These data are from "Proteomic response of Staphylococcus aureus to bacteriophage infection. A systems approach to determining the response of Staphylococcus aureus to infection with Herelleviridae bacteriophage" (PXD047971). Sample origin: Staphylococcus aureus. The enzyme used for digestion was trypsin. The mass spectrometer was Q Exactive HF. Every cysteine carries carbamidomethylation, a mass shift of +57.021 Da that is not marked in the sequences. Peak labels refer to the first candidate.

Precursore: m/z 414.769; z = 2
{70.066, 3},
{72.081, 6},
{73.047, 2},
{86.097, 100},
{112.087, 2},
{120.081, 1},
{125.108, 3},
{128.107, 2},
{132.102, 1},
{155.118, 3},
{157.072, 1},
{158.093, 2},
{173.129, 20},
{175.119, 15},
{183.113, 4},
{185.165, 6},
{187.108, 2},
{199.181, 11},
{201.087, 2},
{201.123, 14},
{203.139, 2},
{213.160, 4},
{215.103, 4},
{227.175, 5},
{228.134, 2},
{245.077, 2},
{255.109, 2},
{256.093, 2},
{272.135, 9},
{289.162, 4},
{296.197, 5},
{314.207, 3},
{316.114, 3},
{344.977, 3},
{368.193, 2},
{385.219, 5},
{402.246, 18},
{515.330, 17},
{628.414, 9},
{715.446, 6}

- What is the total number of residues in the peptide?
  7 residues.

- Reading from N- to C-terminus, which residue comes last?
  R = arginine.

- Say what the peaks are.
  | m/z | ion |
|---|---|
| 86.10 | imm L/I |
| 112.09 | imm R-NH3 |
| 158.09 | y1-NH3 |
| 173.13 | a2 |
| 175.12 | y1 |
| 183.11 | b2-H2O |
| 199.18 | int LI-CO |
| 201.12 | b2 |
| 227.18 | int LI |
| 228.13 | int LN |
| 272.14 | y2-NH3 |
| 289.16 | y2 |
| 296.20 | b3-H2O |
| 314.21 | b3 |
| 385.22 | y3-NH3 |
| 402.25 | y3 |
| 515.33 | y4 |
| 628.41 | y5 |
| 715.45 | y6 |

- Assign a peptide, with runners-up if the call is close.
  LSLILNR [secure, 99%]

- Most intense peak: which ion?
  The peak at m/z 86.097 is the ion imm L/I, which here means the immonium ion of leucine or isoleucine.